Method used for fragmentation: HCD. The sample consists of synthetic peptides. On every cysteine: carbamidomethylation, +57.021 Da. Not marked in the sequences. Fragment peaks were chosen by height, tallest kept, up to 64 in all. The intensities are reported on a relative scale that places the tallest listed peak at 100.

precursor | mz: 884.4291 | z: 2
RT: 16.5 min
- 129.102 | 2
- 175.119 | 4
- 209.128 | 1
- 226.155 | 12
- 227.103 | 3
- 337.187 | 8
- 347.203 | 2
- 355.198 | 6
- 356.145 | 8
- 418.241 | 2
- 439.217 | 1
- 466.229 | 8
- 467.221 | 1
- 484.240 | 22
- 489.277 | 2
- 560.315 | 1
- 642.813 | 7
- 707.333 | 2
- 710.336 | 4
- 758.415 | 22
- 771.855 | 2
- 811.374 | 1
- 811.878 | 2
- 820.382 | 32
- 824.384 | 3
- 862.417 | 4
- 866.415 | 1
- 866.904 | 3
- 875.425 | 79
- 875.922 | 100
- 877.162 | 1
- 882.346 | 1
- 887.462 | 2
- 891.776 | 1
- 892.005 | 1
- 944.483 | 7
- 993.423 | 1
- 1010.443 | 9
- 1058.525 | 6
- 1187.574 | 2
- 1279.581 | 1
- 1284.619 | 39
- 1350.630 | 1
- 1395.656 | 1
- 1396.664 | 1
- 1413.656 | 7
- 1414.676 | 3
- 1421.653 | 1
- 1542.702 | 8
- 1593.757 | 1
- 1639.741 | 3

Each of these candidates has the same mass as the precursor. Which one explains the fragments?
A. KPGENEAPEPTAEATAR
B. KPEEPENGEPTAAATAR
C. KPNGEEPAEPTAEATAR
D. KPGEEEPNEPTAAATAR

B

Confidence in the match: 0.99
Fragment assignments:
ion	m/z
y1 +R	175.119
y3 +TA	347.203
y4 +A	418.241
y5 +A	489.277
y6 +A	560.315
y8 +PT	758.415
y9 +E	887.462
y10 +G	944.483
y11 +N	1058.525
y12 +E	1187.574
y13 +P	1284.619
y13++	642.813
y14 +E	1413.656
y14++	707.333
y15 +E	1542.702
y15++	771.855
y16 +P	1639.741
y16++	820.382
b2 +KP	226.155
b3 +E	355.198
b4 +E	484.240
b6 +PE	710.336
b7 +N	824.384
b9 +GE	1010.443
b12 +PTA	1279.581
b13 +A	1350.630
b14 +A	1421.653
y14-H2O	1395.656
y16-H2O++	811.374
b2-NH3	209.128
b3-H2O	337.187
b4-H2O	466.229
b9-NH3	993.423
parent-H2O++	875.425
parent-NH3++	875.922
PE internal	227.103
PEE internal	356.145
y14-H2O M+1	1396.664